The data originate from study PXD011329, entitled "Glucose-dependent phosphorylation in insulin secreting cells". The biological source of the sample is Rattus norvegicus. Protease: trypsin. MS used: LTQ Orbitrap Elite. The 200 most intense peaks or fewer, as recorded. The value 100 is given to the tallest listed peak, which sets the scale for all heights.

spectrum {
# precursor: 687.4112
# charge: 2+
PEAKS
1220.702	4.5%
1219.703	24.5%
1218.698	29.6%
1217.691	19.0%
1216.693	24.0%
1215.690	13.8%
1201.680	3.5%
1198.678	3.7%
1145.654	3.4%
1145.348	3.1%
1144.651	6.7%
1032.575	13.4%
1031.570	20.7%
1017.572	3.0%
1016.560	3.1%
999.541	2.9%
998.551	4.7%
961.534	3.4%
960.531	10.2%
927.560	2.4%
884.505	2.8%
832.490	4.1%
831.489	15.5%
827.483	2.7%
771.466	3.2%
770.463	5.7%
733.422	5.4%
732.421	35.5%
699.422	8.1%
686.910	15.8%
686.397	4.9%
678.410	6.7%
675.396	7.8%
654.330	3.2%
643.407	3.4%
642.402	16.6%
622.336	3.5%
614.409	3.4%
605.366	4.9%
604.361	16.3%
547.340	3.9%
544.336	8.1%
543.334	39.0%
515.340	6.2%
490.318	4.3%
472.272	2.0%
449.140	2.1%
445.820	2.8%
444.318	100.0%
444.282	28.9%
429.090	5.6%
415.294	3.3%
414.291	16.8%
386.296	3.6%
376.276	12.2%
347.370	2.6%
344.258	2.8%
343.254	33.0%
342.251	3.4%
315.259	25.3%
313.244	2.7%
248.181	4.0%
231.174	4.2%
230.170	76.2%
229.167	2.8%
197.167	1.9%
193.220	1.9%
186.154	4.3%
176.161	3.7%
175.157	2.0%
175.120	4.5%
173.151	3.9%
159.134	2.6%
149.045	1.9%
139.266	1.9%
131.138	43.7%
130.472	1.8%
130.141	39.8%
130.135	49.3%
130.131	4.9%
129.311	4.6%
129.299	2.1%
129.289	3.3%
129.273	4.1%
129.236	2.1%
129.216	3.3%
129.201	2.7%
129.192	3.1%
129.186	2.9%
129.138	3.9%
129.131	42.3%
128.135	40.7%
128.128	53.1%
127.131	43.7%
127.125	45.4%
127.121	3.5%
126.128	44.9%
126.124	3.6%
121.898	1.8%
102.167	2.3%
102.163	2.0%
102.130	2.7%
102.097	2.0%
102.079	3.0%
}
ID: (tmt)-IAEVGAGGNK(tmt)
ID confidence: 99%
Mass error: -0.1 ppm | Bonds covered: 9 of 9 | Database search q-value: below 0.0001 | Organism: Rattus norvegicus
Interpreted peaks:
376.276  y1
490.318  y2
547.340  y3
604.361  y4
675.396  y5
732.421  y6
831.489  y7
960.531  y8
1031.570  y9
343.254  b1
414.291  b2
543.334  b3
642.402  b4
699.422  b5
770.463  b6
827.483  b7
884.505  b8
998.551  b9
315.259  a1
386.296  a2
515.340  a3
614.409  a4
678.410  p-H2O^2
230.170  whole tag
126.124  reporter
126.128  reporter
127.121  reporter
127.125  reporter
127.131  reporter
128.128  reporter
128.135  reporter
129.131  reporter
129.138  reporter
130.131  reporter
130.135  reporter
130.141  reporter
131.138  reporter
231.174  whole tag isotope
344.258  b1 isotope
415.294  b2 isotope
544.336  b3 isotope
605.366  y4 isotope
643.407  b4 isotope
733.422  y6 isotope
771.466  b6 isotope
832.490  y7 isotope
961.534  y8 isotope
1032.575  y9 isotope